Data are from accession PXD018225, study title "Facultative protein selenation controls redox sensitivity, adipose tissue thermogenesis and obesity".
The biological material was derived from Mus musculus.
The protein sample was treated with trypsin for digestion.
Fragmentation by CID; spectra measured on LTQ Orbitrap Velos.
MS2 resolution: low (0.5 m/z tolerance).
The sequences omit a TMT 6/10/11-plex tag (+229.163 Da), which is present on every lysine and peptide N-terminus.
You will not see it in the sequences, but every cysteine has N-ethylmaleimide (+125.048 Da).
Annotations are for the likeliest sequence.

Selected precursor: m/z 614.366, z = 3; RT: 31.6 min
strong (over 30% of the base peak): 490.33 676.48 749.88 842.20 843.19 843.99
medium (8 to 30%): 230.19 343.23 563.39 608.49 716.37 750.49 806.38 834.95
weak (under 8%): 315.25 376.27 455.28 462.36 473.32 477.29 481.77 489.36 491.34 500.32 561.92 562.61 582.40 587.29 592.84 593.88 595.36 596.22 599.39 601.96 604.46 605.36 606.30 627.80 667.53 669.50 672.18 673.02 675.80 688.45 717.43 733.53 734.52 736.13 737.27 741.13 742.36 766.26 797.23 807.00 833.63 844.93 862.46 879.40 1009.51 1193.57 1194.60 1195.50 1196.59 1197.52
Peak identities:
315.25 → a1
343.23 → b1
376.27 → y1
462.36 → a2
481.77 → y4++
490.33 → y2 or b2
563.39 → y5++
608.49 → precursor-H2O+++
627.80 → y6++
676.48 → y7++ or b7++
716.37 → b4
717.43 → b4 isotope
733.53 → b8++
749.88 → y8++
Sequence: LFPEYKDNK (confidence 0.99)
Chemical formula: C78[13C]12H140N15[15N]3O22; Calculated monoisotopic mass: 1840.0703 Da; From protein: Lysosomal protective protein (Ctsa, P16675); Organism: Mus musculus